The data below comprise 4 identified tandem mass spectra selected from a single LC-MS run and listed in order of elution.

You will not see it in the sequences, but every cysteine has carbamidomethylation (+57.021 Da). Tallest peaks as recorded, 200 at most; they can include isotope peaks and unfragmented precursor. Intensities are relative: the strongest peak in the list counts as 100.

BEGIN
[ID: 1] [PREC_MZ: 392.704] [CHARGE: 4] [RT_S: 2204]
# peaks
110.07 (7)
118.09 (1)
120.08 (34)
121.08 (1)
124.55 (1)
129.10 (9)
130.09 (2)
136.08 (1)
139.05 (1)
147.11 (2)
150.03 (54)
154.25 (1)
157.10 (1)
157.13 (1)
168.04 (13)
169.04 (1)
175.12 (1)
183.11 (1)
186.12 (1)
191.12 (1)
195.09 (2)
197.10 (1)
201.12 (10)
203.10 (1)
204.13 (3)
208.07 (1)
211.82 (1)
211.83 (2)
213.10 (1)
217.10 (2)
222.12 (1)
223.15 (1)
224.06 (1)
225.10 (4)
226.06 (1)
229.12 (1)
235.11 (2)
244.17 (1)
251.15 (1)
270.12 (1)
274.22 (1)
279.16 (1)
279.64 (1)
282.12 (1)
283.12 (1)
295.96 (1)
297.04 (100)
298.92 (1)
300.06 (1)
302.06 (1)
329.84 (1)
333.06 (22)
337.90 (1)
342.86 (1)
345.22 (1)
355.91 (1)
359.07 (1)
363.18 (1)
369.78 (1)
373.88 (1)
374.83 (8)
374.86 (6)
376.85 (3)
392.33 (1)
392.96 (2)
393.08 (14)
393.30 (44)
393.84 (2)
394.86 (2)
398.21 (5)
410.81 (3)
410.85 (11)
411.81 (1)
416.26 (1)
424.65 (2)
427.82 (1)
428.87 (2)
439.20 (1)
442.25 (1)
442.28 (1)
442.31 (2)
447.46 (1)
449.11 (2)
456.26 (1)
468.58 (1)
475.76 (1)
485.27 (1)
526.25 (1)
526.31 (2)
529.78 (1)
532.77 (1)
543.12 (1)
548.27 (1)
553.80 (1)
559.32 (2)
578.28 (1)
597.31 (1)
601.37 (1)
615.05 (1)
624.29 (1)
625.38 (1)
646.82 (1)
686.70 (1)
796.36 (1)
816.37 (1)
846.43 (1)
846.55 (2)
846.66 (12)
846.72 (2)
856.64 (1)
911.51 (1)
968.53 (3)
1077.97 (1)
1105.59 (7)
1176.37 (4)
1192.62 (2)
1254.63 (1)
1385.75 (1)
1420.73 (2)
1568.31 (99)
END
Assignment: FDLSHGSAQVKGHGK
P(correct): 0.98
Close rivals: nothing close
Peak annotations:
110.07 → immonium H
120.08 → immonium F
121.08 → immonium F iso1
129.10 → y1-H2O
130.09 → y1-NH3
147.11 → y1
186.12 → y2-H2O
204.13 → y2
235.11 → a2
398.21 → y4
456.26 → y9^2
475.76 → y10-H2O^2
526.31 → y5
625.38 → y6
911.51 → y9
968.53 → y10
1105.59 → y11
1192.62 → y12
1420.73 → y14

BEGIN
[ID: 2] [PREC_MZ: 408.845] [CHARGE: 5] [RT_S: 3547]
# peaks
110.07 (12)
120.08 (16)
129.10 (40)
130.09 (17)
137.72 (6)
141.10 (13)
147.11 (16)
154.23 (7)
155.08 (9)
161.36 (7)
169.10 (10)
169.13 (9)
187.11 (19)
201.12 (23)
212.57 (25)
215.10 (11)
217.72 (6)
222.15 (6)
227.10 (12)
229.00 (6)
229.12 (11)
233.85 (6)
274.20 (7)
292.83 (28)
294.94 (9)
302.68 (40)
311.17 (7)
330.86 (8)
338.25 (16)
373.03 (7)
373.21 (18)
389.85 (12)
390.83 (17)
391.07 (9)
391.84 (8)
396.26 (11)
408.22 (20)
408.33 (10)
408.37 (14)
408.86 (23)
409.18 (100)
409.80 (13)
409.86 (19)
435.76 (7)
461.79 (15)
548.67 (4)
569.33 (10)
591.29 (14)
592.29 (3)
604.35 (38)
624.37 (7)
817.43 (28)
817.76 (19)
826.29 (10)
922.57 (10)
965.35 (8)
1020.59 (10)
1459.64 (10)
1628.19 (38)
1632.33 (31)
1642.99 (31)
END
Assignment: VEAPPAKVPEVPKKPVPEK selected as M+1
P(correct): 0.90
Close rivals: nothing close
Peak annotations:
129.10 → y1-H2O
130.09 → y1-NH3
147.11 → y1
187.11 → y3^2
201.12 → a2
229.12 → b2
373.21 → y3
396.26 → PAKV internal
461.79 → y8^2
569.33 → y5
624.37 → y11^2
922.57 → y8
1642.99 → y15

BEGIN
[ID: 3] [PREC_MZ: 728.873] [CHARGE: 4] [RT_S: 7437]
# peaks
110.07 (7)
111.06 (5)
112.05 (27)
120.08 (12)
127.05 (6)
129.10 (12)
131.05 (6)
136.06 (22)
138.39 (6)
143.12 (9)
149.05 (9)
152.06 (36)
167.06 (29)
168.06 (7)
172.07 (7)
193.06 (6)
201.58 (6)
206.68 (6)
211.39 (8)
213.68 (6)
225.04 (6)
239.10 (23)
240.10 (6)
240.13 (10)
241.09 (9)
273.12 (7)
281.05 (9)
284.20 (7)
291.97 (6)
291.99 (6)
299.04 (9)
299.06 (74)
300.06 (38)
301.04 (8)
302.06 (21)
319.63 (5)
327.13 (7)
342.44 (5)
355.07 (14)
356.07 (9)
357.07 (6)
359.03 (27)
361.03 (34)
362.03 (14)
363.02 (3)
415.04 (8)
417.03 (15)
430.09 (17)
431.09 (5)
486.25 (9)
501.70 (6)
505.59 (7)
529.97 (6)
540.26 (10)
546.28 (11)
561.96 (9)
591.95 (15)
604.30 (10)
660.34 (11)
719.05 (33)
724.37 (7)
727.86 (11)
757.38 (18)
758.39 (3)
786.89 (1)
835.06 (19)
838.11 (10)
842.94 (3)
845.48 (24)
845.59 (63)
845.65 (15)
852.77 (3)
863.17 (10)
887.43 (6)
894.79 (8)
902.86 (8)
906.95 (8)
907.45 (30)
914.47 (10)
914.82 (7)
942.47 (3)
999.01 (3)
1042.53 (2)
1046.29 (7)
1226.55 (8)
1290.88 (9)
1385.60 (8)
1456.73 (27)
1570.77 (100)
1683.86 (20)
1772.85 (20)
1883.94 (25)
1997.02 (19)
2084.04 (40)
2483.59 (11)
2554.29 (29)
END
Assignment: GNTEGLQKSLAELGGHLDQQVEEFRR selected as M+1
P(correct): 0.90
Close rivals: nothing close
Peak annotations:
110.07 → immonium H
120.08 → immonium F
172.07 → b2
273.12 → b3
486.25 → y11^3
546.28 → y8^2
561.96 → y14^3
660.34 → y10^2
724.37 → prec-NH3^4
757.38 → y12^2
906.95 → y15^2
907.45 → y15^2 iso1
942.47 → y16^2
999.01 → y17^2
1042.53 → y18^2
1456.73 → y11
1570.77 → y13
1683.86 → y14
1883.94 → y16
1997.02 → y17
2084.04 → y18

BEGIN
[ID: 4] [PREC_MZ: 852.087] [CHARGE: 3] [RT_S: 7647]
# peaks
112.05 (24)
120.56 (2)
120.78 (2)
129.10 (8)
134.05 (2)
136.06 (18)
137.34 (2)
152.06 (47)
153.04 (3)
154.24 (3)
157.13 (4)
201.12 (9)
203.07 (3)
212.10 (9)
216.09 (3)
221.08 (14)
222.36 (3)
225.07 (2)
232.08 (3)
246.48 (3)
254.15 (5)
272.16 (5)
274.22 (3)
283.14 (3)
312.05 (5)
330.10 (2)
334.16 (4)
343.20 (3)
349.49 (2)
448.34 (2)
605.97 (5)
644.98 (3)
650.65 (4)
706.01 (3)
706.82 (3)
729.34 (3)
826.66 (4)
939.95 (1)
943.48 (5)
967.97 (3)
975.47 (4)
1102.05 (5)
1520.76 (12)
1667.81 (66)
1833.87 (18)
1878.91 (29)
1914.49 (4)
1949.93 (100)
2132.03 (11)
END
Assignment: KVADALTNAVAHVDDM(+15.99)PNALSALSD
P(correct): 0.90
Close rivals: nothing close
Peak annotations:
134.05 → y1
201.12 → LS internal
203.07 → y2-H2O
212.10 → PN internal
221.08 → y2
254.15 → ALS-H2O internal
272.16 → ALS internal
283.14 → PNA internal
334.16 → y3
343.20 → ALSA internal
939.95 → b18^2
975.47 → b19^2
1102.05 → b22-H2O^2
1520.76 → b15
1667.81 → b16
1878.91 → b18
1949.93 → b19
2132.03 → b21-H2O

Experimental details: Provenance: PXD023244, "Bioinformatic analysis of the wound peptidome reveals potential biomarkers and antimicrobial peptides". Sample source (organism): Homo sapiens. The sample: material: wound fluid; method: Q Exactive HF-X, label free, data-dependent acquisition. Digestion of the proteins employed trypsin.